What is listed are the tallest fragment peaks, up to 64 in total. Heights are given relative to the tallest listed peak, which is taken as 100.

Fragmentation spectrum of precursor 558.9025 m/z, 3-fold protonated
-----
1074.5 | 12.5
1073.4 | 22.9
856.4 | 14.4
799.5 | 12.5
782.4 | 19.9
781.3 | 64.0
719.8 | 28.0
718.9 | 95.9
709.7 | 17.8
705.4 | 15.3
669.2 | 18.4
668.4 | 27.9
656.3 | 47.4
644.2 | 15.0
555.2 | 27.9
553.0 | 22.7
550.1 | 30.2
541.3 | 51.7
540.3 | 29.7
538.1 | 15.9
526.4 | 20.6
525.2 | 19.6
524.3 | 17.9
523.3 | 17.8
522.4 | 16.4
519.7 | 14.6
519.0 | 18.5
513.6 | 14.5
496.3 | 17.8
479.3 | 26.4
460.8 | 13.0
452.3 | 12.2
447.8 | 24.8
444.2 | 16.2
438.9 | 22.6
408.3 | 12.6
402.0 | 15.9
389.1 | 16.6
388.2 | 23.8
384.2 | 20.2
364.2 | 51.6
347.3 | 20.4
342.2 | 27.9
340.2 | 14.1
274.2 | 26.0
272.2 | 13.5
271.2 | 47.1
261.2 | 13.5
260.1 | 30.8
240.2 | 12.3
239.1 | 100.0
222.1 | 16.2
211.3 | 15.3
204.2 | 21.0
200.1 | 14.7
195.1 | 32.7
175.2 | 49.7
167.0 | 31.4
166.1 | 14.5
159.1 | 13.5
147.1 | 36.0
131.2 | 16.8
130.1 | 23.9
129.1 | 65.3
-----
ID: THTGERPN(+0.98)AC(+57.02)ADC(+57.02)GK - 0.90
Formula: C64H103N23O26S2 | Species: Homo sapiens
Interpreted peaks: 129.1 is y1-H2O, 147.1 is y1, 204.2 is y2, 239.1 is b2, 340.2 is b3, 364.2 is y3, 384.2 is y10³⁺, 447.8 is b8²⁺, 479.3 is y4, 550.1 is y5, 553.0 is prec-H2O³⁺, 656.3 is b12²⁺, 668.4 is y12²⁺, 718.9 is y13²⁺, 781.3 is y7, 782.4 is y7+i

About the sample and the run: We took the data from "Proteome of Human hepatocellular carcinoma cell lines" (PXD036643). This sample is of Homo sapiens origin. Cells lysed in T-PER with sonication, FASP trypsin digestion, high-pH reversed-phase tip fractionation into six fractions; nanoLC C18 80-min gradient on Orbitrap Fusion Lumos, DDA with HCD and ion-trap MS2. Experimental condition: run type: fraction series; strain: HCCLM3; material: cultured cells; health: hepatocellular carcinoma; medium: DMEM with 10% fetal bovine serum; extract: whole-cell lysate tryptic peptides, high-pH reversed-phase fractionated; fraction: 1. The enzyme used for digestion was trypsin. Precursor fragmentation: HCD. Fragment m/z values are accurate only to about 0.5.